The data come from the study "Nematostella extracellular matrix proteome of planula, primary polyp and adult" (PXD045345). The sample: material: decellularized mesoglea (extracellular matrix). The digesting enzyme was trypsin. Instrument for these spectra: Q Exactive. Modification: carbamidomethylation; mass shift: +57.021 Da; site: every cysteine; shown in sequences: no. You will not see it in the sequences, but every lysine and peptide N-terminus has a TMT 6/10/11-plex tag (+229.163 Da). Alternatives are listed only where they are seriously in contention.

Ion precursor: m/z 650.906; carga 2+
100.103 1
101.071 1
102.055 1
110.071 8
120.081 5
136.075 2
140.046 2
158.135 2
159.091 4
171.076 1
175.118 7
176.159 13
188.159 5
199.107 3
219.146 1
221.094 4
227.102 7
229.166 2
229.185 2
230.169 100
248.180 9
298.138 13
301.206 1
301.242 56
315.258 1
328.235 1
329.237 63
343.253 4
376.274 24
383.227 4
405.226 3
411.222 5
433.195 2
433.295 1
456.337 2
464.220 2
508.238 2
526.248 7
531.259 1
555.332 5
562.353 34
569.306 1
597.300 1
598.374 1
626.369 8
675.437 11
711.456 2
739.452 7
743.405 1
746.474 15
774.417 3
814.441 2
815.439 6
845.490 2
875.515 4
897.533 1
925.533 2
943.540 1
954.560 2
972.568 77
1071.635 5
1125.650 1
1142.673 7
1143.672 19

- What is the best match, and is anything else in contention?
  VPEAIWK
Assignment confidence: 0.99

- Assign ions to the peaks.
  376.274: y1, 562.353: y2, 675.437: y3, 746.474: y4, 875.515: y5, 972.568: y6, 329.237: b1, 555.332: b3, 626.369: b4, 739.452: b5, 925.533: b6, 954.560: y6-H2O, 301.242: a1, 598.374: a4, 711.456: a5, 897.533: a6, 199.107: internal PE-CO, 227.102: internal PE, 298.138: internal PEA, 411.222: internal PEAI, 597.300: internal PEAIW, 102.055: imm E, 159.091: imm W, 230.169: intact tag

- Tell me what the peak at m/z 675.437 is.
  Peak m/z 675.437 -> y3: the last 3 residues (IWK), charge 1+.

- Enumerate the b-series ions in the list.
  b1, b3, b4, b5 and b6.